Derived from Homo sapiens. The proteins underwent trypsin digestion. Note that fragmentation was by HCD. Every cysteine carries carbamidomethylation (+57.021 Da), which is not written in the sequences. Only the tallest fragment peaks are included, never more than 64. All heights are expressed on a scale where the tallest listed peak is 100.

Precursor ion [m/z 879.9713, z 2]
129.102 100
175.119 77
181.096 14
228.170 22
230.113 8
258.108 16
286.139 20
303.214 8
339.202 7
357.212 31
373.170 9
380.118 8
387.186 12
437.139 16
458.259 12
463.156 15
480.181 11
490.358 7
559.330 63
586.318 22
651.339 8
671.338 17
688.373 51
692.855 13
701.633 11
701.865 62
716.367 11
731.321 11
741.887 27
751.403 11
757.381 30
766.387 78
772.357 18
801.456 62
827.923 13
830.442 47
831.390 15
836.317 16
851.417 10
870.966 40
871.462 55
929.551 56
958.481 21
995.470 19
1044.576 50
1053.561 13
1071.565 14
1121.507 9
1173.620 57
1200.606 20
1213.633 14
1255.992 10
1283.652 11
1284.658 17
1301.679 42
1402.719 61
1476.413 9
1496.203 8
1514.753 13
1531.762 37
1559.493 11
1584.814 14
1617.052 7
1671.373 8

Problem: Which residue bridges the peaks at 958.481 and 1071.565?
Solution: Taking the difference yields 113.084, in agreement with leucine or isoleucine (L/I), residue mass 113.084.

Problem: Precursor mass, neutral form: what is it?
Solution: 1757.928 Da, obtained as 2 × (m/z − 1.00728).

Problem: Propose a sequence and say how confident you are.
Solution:
1. VKETQEDKLEGGAAKR - near certain

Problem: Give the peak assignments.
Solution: y1 (175.119), y2 (303.214), y6 (559.330), y7 (688.373), y8 (801.456), y9 (929.551), y10 (1044.576), y11 (1173.620), y12 (1301.679), y12²⁺ (651.339), y13 (1402.719), y13²⁺ (701.865), y14 (1531.762), y14²⁺ (766.387), y15²⁺ (830.442), b2 (228.170), b3 (357.212), b4 (458.259), b5 (586.318), b8 (958.481), b9 (1071.565), b10 (1200.606), b15 (1584.814), y12-NH3 (1284.658), y13-H2O²⁺ (692.855), y14-NH3 (1514.753), y14-H2O²⁺ (757.381), b3-H2O (339.202), b9-H2O (1053.561), prec-H2O²⁺ (870.966), prec-NH3²⁺ (871.462), int(TQ) (230.113), int(QE) (258.108), int(EDK) (373.170)

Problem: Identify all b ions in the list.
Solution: b2, b3, b4, b5, b8, b9, b10 and b15.

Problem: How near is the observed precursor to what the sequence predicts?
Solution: We calculate m/z 879.9709, so the error is +0.5 ppm.